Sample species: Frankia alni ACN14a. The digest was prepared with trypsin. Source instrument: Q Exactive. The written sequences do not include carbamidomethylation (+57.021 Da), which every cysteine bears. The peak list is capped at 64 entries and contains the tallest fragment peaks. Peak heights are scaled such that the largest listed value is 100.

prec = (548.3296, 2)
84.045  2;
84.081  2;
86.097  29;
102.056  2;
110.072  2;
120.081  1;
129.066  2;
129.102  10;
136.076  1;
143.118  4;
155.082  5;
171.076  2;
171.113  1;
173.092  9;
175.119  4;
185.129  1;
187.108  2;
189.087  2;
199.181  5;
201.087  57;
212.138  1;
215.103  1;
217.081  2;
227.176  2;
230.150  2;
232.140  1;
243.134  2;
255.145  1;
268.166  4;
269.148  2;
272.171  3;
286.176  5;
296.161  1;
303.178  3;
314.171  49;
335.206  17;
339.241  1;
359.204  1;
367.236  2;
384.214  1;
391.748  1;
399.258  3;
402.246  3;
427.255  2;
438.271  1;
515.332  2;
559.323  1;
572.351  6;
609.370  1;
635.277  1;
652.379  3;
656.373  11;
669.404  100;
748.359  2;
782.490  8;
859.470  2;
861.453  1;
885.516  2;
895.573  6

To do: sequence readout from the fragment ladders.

The 2+ precursor at m/z 548.3296 corresponds to a neutral mass of 1094.645 Da.

Reading the y ions from the C-terminus, with water plus a proton (19.018) as the start:
y1 175.119: +156.101 = R
y2 232.140: +57.021 = G
y3 303.178: +71.038 = A
y4 402.246: +99.068 = V
y5 515.332: +113.086 = L/I
y6 572.351: +57.019 = G
y7 669.404: +97.053 = P
y8 782.490: +113.086 = L/I
y9 895.573: +113.083 = L/I
MH+ - last y ion: 200.08 = a gap that may be A + E (this step gives no order)

b ions, from the N-terminus, starting at a proton (1.007):
b2 201.087: +200.080 = a gap that may be A + E (this step gives no order)
b3 314.171: +113.084 = L/I
b4 427.255: +113.084 = L/I

What the steps support is <gap 200.080>LLPGLVAGR; they leave the rest open. Read L as L or I.

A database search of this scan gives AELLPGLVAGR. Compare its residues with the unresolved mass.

200.080 Da is AE, whose residues add up to 200.080.
Peptide mass: 1094.645 Da (calculated).

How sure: near certain
Marked peaks: {"y7": 669.40, "b2": 201.09, "b3": 314.17, "immonium L/I": 86.10, "y7^2": 335.21, "a2": 173.09, "y8": 782.49, "y6": 572.35, "y9": 895.57, "LL-CO internal": 199.18, "a3": 286.18, "PG internal": 155.08, "y1": 175.12, "LPG internal": 268.17, "GL-CO internal": 143.12, "y7-NH3": 652.38, "y4": 402.25, "y3": 303.18, "a4": 399.26, "LL internal": 227.18, "immonium E": 102.06, "PGLV internal": 367.24, "y5": 515.33, "immonium E-H2O": 84.05, "EL internal": 243.13, "b4": 427.26, "AG internal": 129.07, "y2": 232.14, "b3-H2O": 296.16, "y8^2": 391.75, "GL internal": 171.11, "PGLVA internal": 438.27}